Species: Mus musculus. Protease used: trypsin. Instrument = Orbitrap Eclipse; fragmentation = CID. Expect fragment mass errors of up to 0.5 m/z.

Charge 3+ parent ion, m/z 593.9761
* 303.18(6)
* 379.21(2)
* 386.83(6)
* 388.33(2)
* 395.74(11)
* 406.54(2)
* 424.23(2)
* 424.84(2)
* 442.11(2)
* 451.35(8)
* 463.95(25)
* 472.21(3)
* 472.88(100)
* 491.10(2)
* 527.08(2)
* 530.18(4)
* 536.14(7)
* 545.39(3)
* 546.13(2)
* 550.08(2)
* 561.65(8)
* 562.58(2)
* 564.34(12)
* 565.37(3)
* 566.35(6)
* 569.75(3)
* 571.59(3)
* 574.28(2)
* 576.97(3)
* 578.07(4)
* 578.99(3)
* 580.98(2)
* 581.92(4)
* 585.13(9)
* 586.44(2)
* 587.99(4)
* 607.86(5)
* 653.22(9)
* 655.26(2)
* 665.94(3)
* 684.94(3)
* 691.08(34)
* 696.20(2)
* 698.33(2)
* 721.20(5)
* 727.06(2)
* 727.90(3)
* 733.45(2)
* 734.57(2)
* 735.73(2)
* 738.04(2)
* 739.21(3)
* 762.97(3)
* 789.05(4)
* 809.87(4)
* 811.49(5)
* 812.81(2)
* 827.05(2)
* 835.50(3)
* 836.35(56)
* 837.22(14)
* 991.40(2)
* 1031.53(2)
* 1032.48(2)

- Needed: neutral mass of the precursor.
  Using (m/z − 1.00728) × 3, the mass is 1778.906 Da.

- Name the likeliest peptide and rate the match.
  [TMTpro]-TWEDPGHSDK[TMTpro] (very high)

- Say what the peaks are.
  {"y1": 451.35, "y2": 566.35, "y3": 653.22, "y4++": 395.74, "y6++": 472.88, "y7++": 530.18, "b3": 721.20, "b4": 836.35, "b8++": 607.86, "y6-H2O++": 463.95, "b7++ or a2": 564.34, "b4 iso1": 837.22}

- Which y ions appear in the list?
  y1, y2, y3, y4, y6 and y7.

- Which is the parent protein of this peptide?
  Inorganic pyrophosphatase (Ppa1, Q9D819), residues 100 to 109.

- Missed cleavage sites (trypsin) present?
  No.

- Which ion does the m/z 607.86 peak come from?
  The ion at m/z 607.86 is b8++, corresponding to the first 8 residues (TWEDPGHS), charge 2+.